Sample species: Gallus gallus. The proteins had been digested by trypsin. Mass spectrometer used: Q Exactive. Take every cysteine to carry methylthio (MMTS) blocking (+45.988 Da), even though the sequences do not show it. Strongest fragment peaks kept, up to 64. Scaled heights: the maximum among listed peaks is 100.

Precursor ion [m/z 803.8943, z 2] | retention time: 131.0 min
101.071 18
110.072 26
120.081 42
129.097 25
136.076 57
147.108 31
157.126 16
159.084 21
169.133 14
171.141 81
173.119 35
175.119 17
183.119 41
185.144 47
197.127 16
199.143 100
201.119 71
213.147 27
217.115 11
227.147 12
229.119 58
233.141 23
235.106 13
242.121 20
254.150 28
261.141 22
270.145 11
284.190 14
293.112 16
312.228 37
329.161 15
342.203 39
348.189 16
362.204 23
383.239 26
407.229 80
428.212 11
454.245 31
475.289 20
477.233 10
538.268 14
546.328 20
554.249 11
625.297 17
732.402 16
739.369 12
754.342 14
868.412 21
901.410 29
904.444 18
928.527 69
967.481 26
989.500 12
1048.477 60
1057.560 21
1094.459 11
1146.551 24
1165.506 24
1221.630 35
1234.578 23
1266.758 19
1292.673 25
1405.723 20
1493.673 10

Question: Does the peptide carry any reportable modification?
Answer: No reportable modification.

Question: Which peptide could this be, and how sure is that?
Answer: ISATSVFFESMPYK
Reliability: high, 99%

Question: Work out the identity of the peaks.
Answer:
ion	m/z
y3	407.229
y8	1048.477
immonium Y	136.076
immonium F	120.081
y7	901.410
b3-H2O	254.150
y10	1234.578
y5	625.297
y6	754.342
y4	538.268

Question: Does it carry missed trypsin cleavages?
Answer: No.

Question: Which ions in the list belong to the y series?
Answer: y3, y4, y5, y6, y7, y8 and y10.